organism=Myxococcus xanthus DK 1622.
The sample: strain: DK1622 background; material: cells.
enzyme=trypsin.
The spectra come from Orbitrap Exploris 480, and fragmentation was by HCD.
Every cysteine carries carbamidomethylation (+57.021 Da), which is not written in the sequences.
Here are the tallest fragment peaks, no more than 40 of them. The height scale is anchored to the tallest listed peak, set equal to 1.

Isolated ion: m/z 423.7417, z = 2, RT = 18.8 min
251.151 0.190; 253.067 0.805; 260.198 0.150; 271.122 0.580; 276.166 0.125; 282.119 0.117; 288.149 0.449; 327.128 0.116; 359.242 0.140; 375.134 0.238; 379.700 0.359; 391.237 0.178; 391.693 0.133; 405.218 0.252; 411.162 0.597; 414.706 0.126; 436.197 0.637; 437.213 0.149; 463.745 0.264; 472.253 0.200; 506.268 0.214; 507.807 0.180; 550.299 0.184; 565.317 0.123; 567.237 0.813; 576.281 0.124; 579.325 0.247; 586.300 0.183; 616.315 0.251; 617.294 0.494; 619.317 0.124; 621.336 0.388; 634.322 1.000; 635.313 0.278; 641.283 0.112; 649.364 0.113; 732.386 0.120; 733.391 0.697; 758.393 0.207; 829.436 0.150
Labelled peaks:
260.20  y2 +LK
391.24  y3 +M
506.27  y4 +D
634.32  y5 +Q
733.39  y6 +V
616.32  y5-H2O
617.29  y5-NH3
375.13  int. QDM
Top candidate: LVQDMLK, probability 99%
Mods: none
Theoretical neutral mass: 845.4681 Da
Precursor mass error: +0.9 ppm
Share of listed intensity explained: 27%
Backbone bonds with an ion: 5 of 6
From protein: Desaturase (MXAN_2696, Q1D8W0)
Organism: Myxococcus xanthus
Residues the ladder does not order: L6-K7
Another precursor seems to contribute: HGSELGNAPAHALFDR [z=4] - b3 282.12, b4 411.16, y3 437.21, y4 550.30, y5 621.34, y6 758.39, y7 829.44